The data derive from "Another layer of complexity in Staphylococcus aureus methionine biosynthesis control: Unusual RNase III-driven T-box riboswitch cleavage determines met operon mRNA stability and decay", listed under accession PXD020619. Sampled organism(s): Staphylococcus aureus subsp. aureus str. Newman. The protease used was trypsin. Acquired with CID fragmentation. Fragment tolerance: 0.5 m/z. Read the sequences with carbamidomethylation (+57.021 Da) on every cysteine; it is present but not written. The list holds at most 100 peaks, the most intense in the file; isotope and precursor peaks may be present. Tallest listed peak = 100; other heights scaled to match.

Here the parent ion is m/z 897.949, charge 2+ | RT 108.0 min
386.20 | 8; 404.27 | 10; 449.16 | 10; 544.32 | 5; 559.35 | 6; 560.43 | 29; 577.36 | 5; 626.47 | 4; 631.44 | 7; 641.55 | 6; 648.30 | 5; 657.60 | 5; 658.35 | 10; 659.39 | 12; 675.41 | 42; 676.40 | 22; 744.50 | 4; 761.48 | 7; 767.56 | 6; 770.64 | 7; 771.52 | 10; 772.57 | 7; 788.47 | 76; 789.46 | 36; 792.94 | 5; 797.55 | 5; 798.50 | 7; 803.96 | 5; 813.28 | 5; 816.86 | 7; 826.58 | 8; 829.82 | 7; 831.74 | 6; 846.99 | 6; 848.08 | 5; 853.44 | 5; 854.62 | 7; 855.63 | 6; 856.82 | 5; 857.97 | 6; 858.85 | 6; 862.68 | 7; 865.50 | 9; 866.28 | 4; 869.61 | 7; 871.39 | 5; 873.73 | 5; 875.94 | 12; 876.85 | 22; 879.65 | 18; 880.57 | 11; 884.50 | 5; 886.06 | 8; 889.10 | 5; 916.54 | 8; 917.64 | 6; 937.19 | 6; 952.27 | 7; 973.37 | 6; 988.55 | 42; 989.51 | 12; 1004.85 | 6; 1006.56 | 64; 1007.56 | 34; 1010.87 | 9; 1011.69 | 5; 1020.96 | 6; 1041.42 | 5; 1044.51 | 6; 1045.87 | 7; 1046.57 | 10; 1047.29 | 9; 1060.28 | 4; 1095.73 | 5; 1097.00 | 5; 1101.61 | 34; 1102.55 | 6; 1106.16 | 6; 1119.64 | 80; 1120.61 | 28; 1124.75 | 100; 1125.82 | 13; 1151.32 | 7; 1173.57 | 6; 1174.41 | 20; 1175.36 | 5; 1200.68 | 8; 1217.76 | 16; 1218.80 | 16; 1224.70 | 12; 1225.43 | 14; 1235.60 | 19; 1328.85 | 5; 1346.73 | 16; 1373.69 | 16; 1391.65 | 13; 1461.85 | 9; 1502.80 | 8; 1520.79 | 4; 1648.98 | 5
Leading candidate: LGYDQVLW(+31.99)LDGVEQK [90%]
Mods: dioxidation on W8
Chemical formula: C81H123N19O27
Share of listed intensity explained: 41%
Cleavages seen: 11 of 14
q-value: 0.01
Protein match: Probable branched-chain-amino-acid aminotransferase (ilvE, P63512)
Protein positions: 214-228
Precursor neutral mass: 1793.883 Da
Residues the ladder does not order: L1-Y3, G11-V12
Annotated peaks: 404.27 [y3], 449.16 [b4], 559.35 [b5-H2O], 560.43 [y5 or y9^2+], 577.36 [b5], 648.30 [a6], 658.35 [b6-H2O or y6-NH3], 659.39 [b6-NH3], 675.41 [y6], 676.40 [b6], 761.48 [a7], 771.52 [b7-H2O or y7-NH3], 788.47 [y7], 889.10 [precursor-H2O^2+], 988.55 [y8-H2O], 1006.56 [y8], 1119.64 [y9], 1200.68 [y10-H2O], 1235.60 [b10], 1346.73 [y11], 1373.69 [b12-H2O], 1391.65 [b12], 1461.85 [y12], 1502.80 [b13-H2O], 1520.79 [b13], 1648.98 [b14]